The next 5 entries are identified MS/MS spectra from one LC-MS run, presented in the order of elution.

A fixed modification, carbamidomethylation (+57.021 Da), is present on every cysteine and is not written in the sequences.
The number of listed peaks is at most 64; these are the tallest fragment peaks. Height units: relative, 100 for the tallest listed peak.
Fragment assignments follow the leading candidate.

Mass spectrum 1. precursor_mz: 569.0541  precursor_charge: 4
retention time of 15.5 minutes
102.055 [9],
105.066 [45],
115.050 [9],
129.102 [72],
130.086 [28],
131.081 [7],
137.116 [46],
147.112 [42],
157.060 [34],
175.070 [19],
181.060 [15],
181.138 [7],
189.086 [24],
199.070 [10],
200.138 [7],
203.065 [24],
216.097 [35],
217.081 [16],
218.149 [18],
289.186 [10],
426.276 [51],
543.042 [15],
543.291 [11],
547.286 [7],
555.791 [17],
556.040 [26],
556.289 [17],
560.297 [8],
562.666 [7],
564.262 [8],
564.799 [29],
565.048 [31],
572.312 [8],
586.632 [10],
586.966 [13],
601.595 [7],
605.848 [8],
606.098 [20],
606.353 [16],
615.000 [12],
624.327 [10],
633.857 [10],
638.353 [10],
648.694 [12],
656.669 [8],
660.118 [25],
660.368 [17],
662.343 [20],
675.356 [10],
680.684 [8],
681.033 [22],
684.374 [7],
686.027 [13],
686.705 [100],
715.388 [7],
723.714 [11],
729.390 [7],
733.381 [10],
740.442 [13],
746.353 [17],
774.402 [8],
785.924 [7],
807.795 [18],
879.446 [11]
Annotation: y(19)^3 686.71; y(1)-H2O 129.10; y(1) 147.11; b(2) 216.10; parent-NH3^4+i 565.05; parent-NH3^4 564.80; y(1)-NH3 130.09; b(18)^3 662.34; y(2) 218.15; b(19)^3 686.03; b(16)^3+i 586.97; y(17)^3 615.00; y(18)^3 648.69; b(16)^2 879.45; b(2)-NH3 199.07; b(17)^3 624.33; y(3) 289.19; b(16)^3 586.63; imm E 102.06; y(16)^3 572.31; y(8) 774.40; y(20)^3 729.39; y(2)-H2O 200.14; b(6) 715.39
Candidate peptides:
- SQNTKRESGRKVQSGNINAAK 0.99

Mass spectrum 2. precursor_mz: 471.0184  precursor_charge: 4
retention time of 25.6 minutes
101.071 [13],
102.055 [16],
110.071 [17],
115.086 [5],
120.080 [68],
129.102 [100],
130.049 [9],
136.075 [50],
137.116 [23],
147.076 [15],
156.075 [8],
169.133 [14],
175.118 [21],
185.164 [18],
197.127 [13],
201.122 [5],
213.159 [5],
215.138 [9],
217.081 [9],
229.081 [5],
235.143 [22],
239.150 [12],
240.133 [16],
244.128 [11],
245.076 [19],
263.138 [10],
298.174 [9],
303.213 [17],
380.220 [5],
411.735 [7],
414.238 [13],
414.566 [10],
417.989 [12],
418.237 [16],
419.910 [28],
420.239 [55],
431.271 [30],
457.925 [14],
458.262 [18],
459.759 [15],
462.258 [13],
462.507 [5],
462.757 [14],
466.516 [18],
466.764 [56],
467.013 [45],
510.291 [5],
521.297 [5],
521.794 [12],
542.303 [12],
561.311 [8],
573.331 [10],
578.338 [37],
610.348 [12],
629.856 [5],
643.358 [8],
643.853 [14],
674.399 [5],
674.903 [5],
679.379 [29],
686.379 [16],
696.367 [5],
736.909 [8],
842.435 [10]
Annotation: b(2)-H2O^2 120.08; parent-NH3^4 466.76; imm Y 136.08; parent-NH3^4+i 467.01; y(4) 578.34; y(3) 431.27; y(1) 175.12; parent-H2O^4 466.52; y(2) 303.21; b(2)-NH3 240.13; b(10)-NH3^2 643.85; a(1) 101.07; y(12)^3 542.30; b(8)-NH3^2 521.79; b(2)-H2O 239.15; y(9)^2 610.35; y(4)-NH3 561.31; b(10)-H2O^2 643.36; y(6)^2 411.74; b(8)-H2O^2 521.30; y(10)^2+i 674.90; y(10)^2 674.40
Candidate peptides:
- QKYNKLRQPFFQKR 0.99

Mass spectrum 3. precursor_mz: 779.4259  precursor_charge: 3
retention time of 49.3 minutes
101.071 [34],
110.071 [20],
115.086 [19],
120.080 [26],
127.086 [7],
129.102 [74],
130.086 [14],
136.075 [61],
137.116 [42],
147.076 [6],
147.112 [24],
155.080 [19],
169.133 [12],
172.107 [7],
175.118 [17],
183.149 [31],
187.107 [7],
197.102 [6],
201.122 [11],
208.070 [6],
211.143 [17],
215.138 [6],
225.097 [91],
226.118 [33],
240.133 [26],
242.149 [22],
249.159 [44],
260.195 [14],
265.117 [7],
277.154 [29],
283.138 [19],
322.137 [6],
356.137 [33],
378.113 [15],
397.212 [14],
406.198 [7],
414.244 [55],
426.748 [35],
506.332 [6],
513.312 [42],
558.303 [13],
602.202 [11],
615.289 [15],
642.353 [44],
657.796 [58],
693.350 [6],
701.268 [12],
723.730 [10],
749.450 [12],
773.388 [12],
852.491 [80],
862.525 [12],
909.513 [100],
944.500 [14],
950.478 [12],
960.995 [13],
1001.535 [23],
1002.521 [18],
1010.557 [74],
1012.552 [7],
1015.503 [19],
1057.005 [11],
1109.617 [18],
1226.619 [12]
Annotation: y(9) 909.51; y(8) 852.49; y(10) 1010.56; imm Y 136.08; y(4) 414.24; a(2) 249.16; y(6) 642.35; y(5) 513.31; y(8)^2 426.75; imm Q 101.07; PQ internal 226.12; PL-CO internal 183.15; b(2) 277.15; PAA internal 240.13; b(9) 1001.54; GP internal 155.08; GPQ internal 283.14; y(11) 1109.62; PL internal 211.14; y(1) 175.12; b(8) 944.50; VT internal 201.12; b(3) 406.20; GP-CO internal 127.09
Candidate peptides:
- IYEKPLAEGPQVTGPIEVPAAR via the M+1 peak 0.90

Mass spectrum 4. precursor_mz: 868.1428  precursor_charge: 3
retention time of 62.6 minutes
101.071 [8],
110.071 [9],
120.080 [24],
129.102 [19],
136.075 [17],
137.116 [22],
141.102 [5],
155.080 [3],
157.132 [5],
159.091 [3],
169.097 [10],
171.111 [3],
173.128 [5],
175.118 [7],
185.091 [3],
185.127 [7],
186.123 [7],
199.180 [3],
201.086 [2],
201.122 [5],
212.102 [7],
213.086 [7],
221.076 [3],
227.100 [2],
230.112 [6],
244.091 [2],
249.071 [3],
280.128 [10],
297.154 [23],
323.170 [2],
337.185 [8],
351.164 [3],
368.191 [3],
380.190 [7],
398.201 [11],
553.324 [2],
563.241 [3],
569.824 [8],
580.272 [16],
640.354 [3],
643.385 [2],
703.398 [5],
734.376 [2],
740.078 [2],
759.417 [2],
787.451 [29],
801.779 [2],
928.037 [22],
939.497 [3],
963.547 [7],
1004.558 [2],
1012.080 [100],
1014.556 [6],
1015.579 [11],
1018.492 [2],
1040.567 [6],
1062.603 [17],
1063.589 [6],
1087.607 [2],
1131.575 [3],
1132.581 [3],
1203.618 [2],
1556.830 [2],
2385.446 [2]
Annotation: y(21)^2 1012.08; y(16)^2 787.45; imm F 120.08; PAQ internal 297.15; y(19)^2 928.04; y(22)^2 1062.60; b(6) 580.27; PAQT internal 398.20; AP internal 169.10; b(3) 280.13; y(11)^2 569.82; imm Q 101.07; PAPA internal 337.19; y(20)^2 963.55; AL internal 185.13; y(1) 175.12; PGG internal 212.10; QT internal 230.11; AL-CO internal 157.13; AP-CO internal 141.10; a(2) 155.08; b(6)-NH3 563.24; b(4) 351.16; APAQ internal 368.19; a(4) 323.17
Candidate peptides:
- [-17.0265]-QAPAQTPAPALPGPALPGPFPGGRVVR 0.90

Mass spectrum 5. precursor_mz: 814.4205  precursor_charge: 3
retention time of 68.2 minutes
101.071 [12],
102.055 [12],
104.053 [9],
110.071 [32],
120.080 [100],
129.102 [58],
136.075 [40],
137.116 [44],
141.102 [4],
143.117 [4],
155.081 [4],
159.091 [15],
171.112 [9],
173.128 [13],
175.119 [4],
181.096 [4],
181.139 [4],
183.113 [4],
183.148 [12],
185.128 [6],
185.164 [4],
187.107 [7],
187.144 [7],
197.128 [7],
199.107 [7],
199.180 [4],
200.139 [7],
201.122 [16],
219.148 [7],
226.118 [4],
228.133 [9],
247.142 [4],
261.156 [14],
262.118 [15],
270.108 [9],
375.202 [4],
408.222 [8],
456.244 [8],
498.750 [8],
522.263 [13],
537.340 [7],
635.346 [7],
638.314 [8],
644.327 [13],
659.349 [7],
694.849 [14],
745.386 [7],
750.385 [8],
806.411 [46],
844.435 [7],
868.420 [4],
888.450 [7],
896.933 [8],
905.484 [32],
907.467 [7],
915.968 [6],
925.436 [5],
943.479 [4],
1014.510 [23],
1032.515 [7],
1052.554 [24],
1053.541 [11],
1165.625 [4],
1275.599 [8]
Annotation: imm F 120.08; y(1)-H2O 129.10; y(7) 806.41; y(8) 905.48; y(9) 1052.55; b(10) 1014.51; FN internal 262.12; y(2) 261.16; b(13)^2 694.85; y(4) 522.26; b(6) 644.33; imm E 102.06; NL internal 228.13; b(12)^2 638.31; b(12) 1275.60; b(10)-H2O^2 498.75; y(3) 408.22; b(4)-NH3^2 199.11; y(8)-NH3 888.45; y(5) 635.35; FV-CO internal 219.15; NL-CO internal 200.14; y(6)^2 375.20; y(10) 1165.63; b(9) 943.48; FV internal 247.14
Candidate peptides:
- KVEGTEPTTAFNLFVGNLNFNK via the M+1 peak 0.90

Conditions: The material is from Homo sapiens. Sample details: material: cell lysate; method: SILAC, Q Exactive; silac pair: MCF-10A vs MCF-7. Note that fragmentation was by HCD.